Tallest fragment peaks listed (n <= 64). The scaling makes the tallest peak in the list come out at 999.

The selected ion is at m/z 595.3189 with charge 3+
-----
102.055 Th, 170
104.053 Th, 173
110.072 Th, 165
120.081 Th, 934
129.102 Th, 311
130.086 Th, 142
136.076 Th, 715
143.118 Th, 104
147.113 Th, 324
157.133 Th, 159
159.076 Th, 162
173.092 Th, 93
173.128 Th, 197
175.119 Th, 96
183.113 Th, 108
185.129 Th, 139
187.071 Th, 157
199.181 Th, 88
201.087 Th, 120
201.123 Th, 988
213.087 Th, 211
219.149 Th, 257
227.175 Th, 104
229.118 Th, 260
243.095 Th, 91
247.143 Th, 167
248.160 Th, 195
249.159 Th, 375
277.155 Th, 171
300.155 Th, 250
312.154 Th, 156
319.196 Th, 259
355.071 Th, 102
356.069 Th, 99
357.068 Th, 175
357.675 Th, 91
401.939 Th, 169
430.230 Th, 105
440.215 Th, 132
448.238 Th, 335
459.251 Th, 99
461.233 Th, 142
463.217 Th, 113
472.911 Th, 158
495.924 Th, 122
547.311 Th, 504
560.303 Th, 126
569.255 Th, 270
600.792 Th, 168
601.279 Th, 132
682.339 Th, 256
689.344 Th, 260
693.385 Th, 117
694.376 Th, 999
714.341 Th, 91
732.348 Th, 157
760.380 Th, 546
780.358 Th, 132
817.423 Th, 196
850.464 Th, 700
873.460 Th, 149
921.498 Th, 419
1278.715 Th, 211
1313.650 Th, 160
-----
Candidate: YLEGISSIAGVFVEATK (0.99)
Mods: none
Calculated mass: 1782.9404 Da
Precursor mass error: -3.1 ppm
Explained intensity: 65%
Bonds covered: 10 of 16
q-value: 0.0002
Protein match: Plectin (pleca, A0A8M9P1W1)
Residues: 4130-4146
Protein's organism: Danio rerio
Assignments:
-----
102.055 Th, 170 = imm E
104.053 Th, 173 = none
110.072 Th, 165 = none
120.081 Th, 934 = imm F
129.102 Th, 311 = y(1)-H2O
130.086 Th, 142 = y(1)-NH3
136.076 Th, 715 = imm Y
143.118 Th, 104 = none
147.113 Th, 324 = y(1)
157.133 Th, 159 = internal-IA-CO
159.076 Th, 162 = internal-EG-CO
173.092 Th, 93 = internal-AT
173.128 Th, 197 = internal-IS-CO
175.119 Th, 96 = none
183.113 Th, 108 = internal-IS-H2O
185.129 Th, 139 = internal-IA
187.071 Th, 157 = internal-EG
199.181 Th, 88 = none
201.087 Th, 120 = internal-EA
201.123 Th, 988 = internal-IS
213.087 Th, 211 = none
219.149 Th, 257 = internal-VF-CO
227.175 Th, 104 = none
229.118 Th, 260 = internal-VE
243.095 Th, 91 = none
247.143 Th, 167 = internal-VF
248.160 Th, 195 = y(2)
249.159 Th, 375 = a(2)
277.155 Th, 171 = b(2)
300.155 Th, 250 = internal-LEG
312.154 Th, 156 = none
319.196 Th, 259 = y(3)
355.071 Th, 102 = none
356.069 Th, 99 = none
357.068 Th, 175 = none
357.675 Th, 91 = none
401.939 Th, 169 = none
430.230 Th, 105 = y(4)-H2O
440.215 Th, 132 = none
448.238 Th, 335 = y(4)
459.251 Th, 99 = none
461.233 Th, 142 = none
463.217 Th, 113 = b(4)
472.911 Th, 158 = none
495.924 Th, 122 = none
547.311 Th, 504 = y(5)
560.303 Th, 126 = none
569.255 Th, 270 = none
600.792 Th, 168 = none
601.279 Th, 132 = none
682.339 Th, 256 = none
689.344 Th, 260 = none
693.385 Th, 117 = none
694.376 Th, 999 = y(6)
714.341 Th, 91 = none
732.348 Th, 157 = b(7)-H2O
760.380 Th, 546 = none
780.358 Th, 132 = none
817.423 Th, 196 = none
850.464 Th, 700 = y(8)
873.460 Th, 149 = none
921.498 Th, 419 = y(9)
1278.715 Th, 211 = none
1313.650 Th, 160 = none
-----

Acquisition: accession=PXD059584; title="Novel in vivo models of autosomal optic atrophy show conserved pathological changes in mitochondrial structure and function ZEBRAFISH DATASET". The sample was sourced from Danio rerio. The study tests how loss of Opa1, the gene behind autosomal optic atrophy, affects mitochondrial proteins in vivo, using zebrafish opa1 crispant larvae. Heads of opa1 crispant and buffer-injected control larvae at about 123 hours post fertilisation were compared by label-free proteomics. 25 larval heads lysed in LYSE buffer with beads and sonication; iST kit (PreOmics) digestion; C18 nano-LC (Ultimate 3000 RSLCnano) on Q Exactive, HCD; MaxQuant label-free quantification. Recorded for this sample: material: larval heads. Proteolytic enzyme: trypsin. Instrument = Q Exactive. The software merged each recognised isotope cluster into one peak at charge 1.